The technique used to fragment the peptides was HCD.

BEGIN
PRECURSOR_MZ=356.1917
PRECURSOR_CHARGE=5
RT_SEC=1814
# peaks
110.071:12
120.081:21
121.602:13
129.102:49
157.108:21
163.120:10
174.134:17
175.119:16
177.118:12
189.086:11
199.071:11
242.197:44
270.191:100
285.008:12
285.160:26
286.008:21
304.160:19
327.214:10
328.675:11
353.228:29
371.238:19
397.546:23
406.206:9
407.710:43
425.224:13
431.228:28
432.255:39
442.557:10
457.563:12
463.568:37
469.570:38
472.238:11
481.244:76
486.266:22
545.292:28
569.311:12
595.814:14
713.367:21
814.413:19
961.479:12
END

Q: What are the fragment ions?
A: 175.119 y1 +R, 304.160 y2 +E, 432.255 y3 +K, 569.311 y4 +H, 285.160 y4²⁺, 328.675 y5²⁺ +S, 713.367 y6 +G, 814.413 y7 +T, 407.710 y7²⁺, 961.479 y8 +F, 481.244 y8²⁺, 545.292 y9²⁺ +K, 595.814 y10²⁺ +T, 397.546 y10³⁺, 431.228 y11³⁺ +T, 469.570 y12³⁺ +D, 270.191 b2 +RL, 371.238 b3 +T, 486.266 b4 +D, 157.108 y1-H2O, 472.238 y8-H2O²⁺, 353.228 b3-H2O, 177.118 b3-H2O²⁺, 242.197 a2, 110.071 imm. H, 120.081 imm. F

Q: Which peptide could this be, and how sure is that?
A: RLTDTTKFTGSHKER (99%)

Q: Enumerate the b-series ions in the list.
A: b2, b3 and b4.

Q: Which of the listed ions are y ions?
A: y1, y2, y3, y4, y5, y6, y7, y8, y9, y10, y11 and y12.